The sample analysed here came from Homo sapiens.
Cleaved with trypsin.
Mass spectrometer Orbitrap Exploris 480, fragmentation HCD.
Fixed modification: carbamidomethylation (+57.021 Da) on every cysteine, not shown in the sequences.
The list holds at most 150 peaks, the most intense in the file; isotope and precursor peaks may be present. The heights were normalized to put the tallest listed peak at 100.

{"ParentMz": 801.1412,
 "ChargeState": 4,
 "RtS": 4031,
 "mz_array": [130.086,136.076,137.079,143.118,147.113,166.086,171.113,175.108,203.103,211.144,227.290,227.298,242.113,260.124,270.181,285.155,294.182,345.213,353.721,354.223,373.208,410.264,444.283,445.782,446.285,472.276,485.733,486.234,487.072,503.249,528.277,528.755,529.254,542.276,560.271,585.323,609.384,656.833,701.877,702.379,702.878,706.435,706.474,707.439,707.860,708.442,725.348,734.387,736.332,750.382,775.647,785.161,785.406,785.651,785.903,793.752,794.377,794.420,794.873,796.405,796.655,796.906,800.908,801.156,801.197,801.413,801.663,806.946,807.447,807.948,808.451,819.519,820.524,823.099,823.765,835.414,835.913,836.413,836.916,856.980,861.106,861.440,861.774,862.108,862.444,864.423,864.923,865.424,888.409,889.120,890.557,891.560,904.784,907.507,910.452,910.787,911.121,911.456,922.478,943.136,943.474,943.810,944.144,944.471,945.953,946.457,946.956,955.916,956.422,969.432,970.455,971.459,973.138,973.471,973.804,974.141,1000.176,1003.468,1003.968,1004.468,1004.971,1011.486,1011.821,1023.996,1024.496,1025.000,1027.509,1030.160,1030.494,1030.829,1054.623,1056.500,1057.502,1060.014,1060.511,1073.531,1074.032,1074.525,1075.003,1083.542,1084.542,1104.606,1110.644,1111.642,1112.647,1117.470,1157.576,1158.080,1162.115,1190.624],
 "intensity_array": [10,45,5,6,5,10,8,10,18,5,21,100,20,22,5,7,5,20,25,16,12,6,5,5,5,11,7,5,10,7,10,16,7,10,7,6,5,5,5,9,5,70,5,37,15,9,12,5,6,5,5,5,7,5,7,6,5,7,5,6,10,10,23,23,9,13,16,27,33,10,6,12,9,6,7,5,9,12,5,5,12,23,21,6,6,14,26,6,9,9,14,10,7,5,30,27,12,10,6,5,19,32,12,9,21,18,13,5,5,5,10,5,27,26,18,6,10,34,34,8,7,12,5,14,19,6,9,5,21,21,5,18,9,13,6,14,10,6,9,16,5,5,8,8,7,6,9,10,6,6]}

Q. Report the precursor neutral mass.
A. Neutral mass = 4 × (m/z − 1.00728) = 3200.536 Da.

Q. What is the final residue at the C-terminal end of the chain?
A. Residue: lysine (K).

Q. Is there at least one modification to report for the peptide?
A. Negative.

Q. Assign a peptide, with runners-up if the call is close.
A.
1. LGNPTRSEDLLDYGPFRDVPAYSQDTFK (prob. 99%)

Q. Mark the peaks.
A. 136.076 is imm. Y, 1003.968 is y17++ isotope, 1003.468 is y17++, 973.138 is y25+++, 973.471 is y25+++ isotope, 864.923 is y15++ isotope, 945.953 is y16++, 1024.496 is b18++ isotope, 973.804 is y25+++ 2nd isotope, 946.457 is y16++ isotope, 1056.500 is y9, 528.755 is y9++, 1083.542 is b10, 1023.996 is b18++, 864.423 is y15++, 1073.531 is b19++, 1060.014 is y18++, 946.956 is y16++ 2nd isotope, 725.348 is y6, 836.413 is y14++ isotope, 1074.032 is b19++ isotope, 970.455 is b9, 130.086 is y1-NH3, 542.276 is b10++, 1158.080 is b21++ isotope, 1057.502 is y9 isotope, 835.913 is y14++, 888.409 is y7, 1157.576 is b21++, 1004.468 is y17++ 2nd isotope, 171.113 is b2, 485.733 is b9++, 285.155 is b3, 529.254 is y9++ isotope, 1004.971 is y17++ 3rd isotope, 1025.000 is b18++ 2nd isotope, 143.118 is a2, 865.424 is y15++ 2nd isotope, 1060.511 is y18++ isotope, 974.141 is y25+++ 3rd isotope, 1074.525 is b19++ 2nd isotope, 147.113 is y1, 836.916 is y14++ 2nd isotope, 1030.160 is y27+++, 294.182 is y2, 971.459 is b9 isotope, 137.079 is imm. Y isotope, 1084.542 is b10 isotope, 486.234 is b9++ isotope

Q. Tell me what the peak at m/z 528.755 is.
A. You are looking at y9++ at m/z 528.755, which corresponds to the last 9 residues (PAYSQDTFK), charge 2+.